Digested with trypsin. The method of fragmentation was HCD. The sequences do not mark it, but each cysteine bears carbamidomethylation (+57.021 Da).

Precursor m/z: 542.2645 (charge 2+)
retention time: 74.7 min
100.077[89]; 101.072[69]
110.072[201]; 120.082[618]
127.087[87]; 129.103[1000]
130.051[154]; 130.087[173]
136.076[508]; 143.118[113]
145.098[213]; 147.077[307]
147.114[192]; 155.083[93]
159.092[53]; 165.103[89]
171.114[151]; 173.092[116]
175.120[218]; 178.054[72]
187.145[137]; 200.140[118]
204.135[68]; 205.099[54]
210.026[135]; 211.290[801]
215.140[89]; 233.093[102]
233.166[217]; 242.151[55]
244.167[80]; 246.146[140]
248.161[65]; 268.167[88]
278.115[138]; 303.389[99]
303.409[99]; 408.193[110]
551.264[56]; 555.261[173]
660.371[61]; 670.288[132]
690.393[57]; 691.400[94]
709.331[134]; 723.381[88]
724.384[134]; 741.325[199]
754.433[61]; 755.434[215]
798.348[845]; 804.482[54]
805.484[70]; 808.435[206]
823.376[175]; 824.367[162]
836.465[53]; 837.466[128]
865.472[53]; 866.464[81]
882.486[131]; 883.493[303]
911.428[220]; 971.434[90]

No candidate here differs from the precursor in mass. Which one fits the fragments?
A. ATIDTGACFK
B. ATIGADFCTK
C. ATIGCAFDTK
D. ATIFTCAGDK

B.

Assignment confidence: 0.99
Fragment matches:
129.103: y1-H2O
798.348: y7
120.082: immonium F
911.428: y8
145.098: a2
741.325: y6
147.114: y1
555.261: y4
130.087: y1-NH3
670.288: y5
173.092: b2
408.193: y3
155.083: b2-H2O
268.167: b3-H2O
248.161: y2
242.151: int. IGA